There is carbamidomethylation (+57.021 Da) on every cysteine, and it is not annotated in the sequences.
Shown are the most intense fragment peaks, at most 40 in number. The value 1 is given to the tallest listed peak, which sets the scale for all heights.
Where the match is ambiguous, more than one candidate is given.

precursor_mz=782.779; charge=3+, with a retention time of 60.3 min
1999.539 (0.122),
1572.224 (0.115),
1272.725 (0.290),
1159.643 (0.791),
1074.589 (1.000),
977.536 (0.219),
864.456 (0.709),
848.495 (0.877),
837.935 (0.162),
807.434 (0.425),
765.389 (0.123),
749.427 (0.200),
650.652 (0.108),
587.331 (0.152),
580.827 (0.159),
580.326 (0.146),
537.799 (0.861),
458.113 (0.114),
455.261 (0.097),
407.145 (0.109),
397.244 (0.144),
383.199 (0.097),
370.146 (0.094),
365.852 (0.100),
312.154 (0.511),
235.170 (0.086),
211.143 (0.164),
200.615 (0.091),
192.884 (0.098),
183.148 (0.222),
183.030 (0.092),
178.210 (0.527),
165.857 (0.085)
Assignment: PLRPGEVVPVDIPLGPSSTLFR
Estimated confidence: very likely
Other contenders: none close
PTMs: none; Molecular formula: C108H176N28O30; Calculated mass: 2345.3107 Da; Share of listed intensity explained: 72%; Cleavages seen: 8 of 21; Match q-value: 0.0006; Precursor neutral mass: 2345.315 Da; Stretches of unproven order: P1-L2, R3-V7, P9-D11, P16-R22
Fragment ions: y7 807.434 | y8 864.456 | y9 977.536 | y10 1074.589 | y10^2+ 537.799 | b2 211.143 | b7 749.427 | b8 848.495 | b11 1159.643 | b11^2+ 580.326 | b12 1272.725 | a2 183.148 | int. PVD 312.154 | b11^2+ isotope 580.827

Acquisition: Biological source: Mycolicibacterium smegmatis. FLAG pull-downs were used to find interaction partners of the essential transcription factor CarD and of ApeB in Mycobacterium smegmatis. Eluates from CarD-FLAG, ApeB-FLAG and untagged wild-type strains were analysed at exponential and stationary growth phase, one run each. Experimental condition: material: cells; genotype: ApeB-FLAG; treatment: anhydrotetracycline induction; dose: 10 ng/mL anhydrotetracycline; time: stationary phase (24 h); medium: Middlebrook 7H9 with 0.2% glycerol and 0.05% Tween 80; extract: anti-FLAG immunoprecipitation eluate. Proteins were cut into peptides with trypsin. Note that the data were acquired on Orbitrap Fusion Lumos with HCD fragmentation.